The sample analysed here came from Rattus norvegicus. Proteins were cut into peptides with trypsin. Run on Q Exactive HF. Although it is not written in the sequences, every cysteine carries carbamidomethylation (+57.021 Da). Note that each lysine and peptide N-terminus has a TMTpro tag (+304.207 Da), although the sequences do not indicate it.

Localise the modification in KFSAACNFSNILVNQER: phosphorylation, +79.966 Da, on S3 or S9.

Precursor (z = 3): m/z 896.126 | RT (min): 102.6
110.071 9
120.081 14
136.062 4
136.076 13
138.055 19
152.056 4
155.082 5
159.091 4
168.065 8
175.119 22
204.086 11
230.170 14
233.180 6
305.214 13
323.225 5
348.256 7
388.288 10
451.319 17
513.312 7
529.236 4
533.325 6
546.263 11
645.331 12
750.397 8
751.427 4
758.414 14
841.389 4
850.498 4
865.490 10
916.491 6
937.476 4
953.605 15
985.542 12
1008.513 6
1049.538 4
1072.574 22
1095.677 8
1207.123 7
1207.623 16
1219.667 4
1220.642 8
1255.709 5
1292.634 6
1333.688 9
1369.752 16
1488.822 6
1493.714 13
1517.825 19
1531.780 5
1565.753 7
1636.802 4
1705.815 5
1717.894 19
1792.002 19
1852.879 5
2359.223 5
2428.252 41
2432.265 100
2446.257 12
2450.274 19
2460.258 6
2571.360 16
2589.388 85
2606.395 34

The answer is S3, corresponding to KFS(ph)AACNFSNILVNQER. The evidence from y9 at 1072.574, y11 at 1333.688 and y12 at 1493.714 fits S3 and not S9.

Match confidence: confident
Marked peaks: 120.081 Imm-F, 175.119 y1, 305.214 intact tag, 529.236 y4-NH3, 546.263 y4, 645.331 y5, 758.414 y6, 953.605 b3-H3PO4, 985.542 y8, 1072.574 y9, 1095.677 b5-H3PO4, 1255.709 b6-H3PO4, 1333.688 y11, 1369.752 b7-H3PO4, 1493.714 y12, 1717.894 b10-H3PO4